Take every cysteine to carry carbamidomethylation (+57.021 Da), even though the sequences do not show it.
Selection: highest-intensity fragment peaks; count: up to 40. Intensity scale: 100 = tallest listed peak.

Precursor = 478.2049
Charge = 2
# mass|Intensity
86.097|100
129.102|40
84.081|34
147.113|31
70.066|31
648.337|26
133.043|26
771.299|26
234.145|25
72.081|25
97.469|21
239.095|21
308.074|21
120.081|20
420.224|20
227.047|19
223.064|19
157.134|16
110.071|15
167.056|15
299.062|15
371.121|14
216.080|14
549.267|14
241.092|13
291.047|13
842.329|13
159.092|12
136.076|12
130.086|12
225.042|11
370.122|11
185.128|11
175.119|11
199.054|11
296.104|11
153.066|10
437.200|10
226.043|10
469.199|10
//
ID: CM[+15.9949]VEWSK (confident, 99%)
PTMs: oxidation on M2 | Formula: C40H62N10O13S2 | Theoretical neutral mass: 954.3939 Da | Precursor mass error: +1.4 ppm | Explained intensity: 38% | Backbone bonds with an ion: 5 of 6
Ions assigned: 129.102 y1-H2O; 84.081 K-NH3 immonium; 147.113 y1; 648.337 y5; 133.043 a1; 234.145 y2; 72.081 V immonium; 308.074 b2; 420.224 y3; 549.267 y4; 159.092 W immonium; 130.086 y1-NH3; 469.199 parent-H2O²⁺

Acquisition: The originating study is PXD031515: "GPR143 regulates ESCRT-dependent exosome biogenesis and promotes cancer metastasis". The origin of the sample is Homo sapiens. Mass spectrometer: Q Exactive.